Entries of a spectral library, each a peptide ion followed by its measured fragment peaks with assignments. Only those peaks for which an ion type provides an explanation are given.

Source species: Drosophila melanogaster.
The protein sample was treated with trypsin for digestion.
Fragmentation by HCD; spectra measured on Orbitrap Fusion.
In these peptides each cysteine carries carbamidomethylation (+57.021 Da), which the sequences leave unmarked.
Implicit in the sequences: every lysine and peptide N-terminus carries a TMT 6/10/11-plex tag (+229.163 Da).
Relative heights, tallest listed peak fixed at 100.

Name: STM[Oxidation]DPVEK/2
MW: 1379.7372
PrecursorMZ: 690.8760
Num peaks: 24
230.170 33 tag ion
289.206 4 a1+
317.201 9 b1+
326.171 1 internal PVE
376.275 13 y1+
390.254 7 a2+
418.249 6 b2+
487.308 1 y2-H2O+
501.287 3 b3-CH4SO+
505.318 11 y2+
565.283 1 b3+
604.385 3 y3+
616.313 53 b4-CH4SO+
658.876 100 parent-CH4SO++
680.311 8 b4+
683.428 1 y4-H2O+
701.439 72 y4+
713.365 1 b5-CH4SO+
812.435 3 b6-CH4SO+
816.466 5 y5+
899.505 4 y6-CH4SO+
941.477 5 b7-CH4SO+
1000.551 4 y7-CH4SO+
1005.475 1 b7+
Conf.: firm

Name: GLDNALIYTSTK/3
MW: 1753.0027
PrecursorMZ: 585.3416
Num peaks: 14
136.075 40 immonium Y
230.170 26 tag ion
376.276 24 y1+
477.324 18 y2+
515.302 20 b3+
564.355 20 y3+
629.345 53 b4+
665.403 35 y4+
672.387 19 a5+
700.382 100 b5+
785.472 7 a6+
813.466 60 b6+
828.467 30 y5+
926.550 14 b7+
Conf.: firm

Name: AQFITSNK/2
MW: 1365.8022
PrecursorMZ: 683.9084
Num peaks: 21
120.081 4 immonium F
230.170 100 tag ion
273.212 12 a1+
301.207 16 b1+
376.275 29 y1+
401.271 5 a2+
429.265 30 b2+
490.319 7 y2+
548.340 16 a3+
576.334 29 b3+
577.349 10 y3+
661.425 5 a4+
675.398 7 parent-NH3++
678.398 26 y4+
689.416 20 b4+
790.468 11 b5+
791.481 14 y5+
877.496 5 b6+
938.552 11 y6+
991.544 5 b7+
1066.609 3 y7+
Conf.: firm

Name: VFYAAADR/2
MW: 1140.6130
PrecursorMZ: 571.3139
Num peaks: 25
112.087 13 immonium R-NH3
120.081 17 immonium F
136.076 30 immonium Y
157.108 6 y1-H2O+
158.092 18 y1-NH3+
175.119 100 y1+
230.170 100 tag ion
273.119 17 y2-NH3+
301.243 37 a1+
329.238 82 b1+
344.156 7 y3-NH3+
382.177 14 internal FYA
432.219 5 y4+
448.312 6 a2+
476.306 28 b2+
503.258 5 y5+
611.376 6 a3+
639.369 23 b3+
666.319 9 y6+
682.411 6 a4+
710.407 30 b4+
781.443 21 b5+
813.387 24 y7+
852.480 5 b6+
967.507 7 b7+
Conf.: firm

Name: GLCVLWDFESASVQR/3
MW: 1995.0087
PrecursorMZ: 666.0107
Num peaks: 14
120.081 59 immonium F
159.091 100 immonium W
175.119 15 y1+
230.170 30 tag ion
286.150 8 y2-NH3+
400.275 10 b2+
489.278 10 y4+
560.306 53 b3+
631.380 14 a4+
647.347 18 y6+
659.376 35 b4+
772.460 21 b5+
923.460 15 y8+
1038.485 10 y9+
Conf.: firm

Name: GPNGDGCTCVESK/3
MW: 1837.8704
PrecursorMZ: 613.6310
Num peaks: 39
133.043 50 immonium C(cam)
172.071 2 internal NG
173.055 4 internal GD
201.123 4 internal VE-CO
218.059 3 internal GC
229.118 3 internal VE
230.170 36 tag ion
232.111 16 internal CV-CO
232.157 2 y2++
234.090 3 internal CT-CO
260.106 3 internal CV
262.085 7 internal CT
287.191 14 b1+
376.275 34 y1+
445.296 2 y2-H2O+
463.307 78 y2+
470.292 3 a3+
498.287 21 b3+
555.308 17 b4+
574.339 18 y3-H2O+
592.350 100 y3+
653.308 7 b5-NH3+
670.335 57 b5+
673.407 2 y4-H2O+
691.418 41 y4+
699.360 3 a6+
710.329 4 b6-NH3+
727.356 65 b6+
833.438 2 y5-H2O+
851.448 16 y5+
859.392 20 a7+
869.372 2 b7-H2O+
887.387 26 b7+
952.495 6 y6+
960.439 10 a8+
970.423 15 b8-H2O+
988.433 10 b8+
1120.468 7 a9+
1148.464 5 b9+
Conf.: firm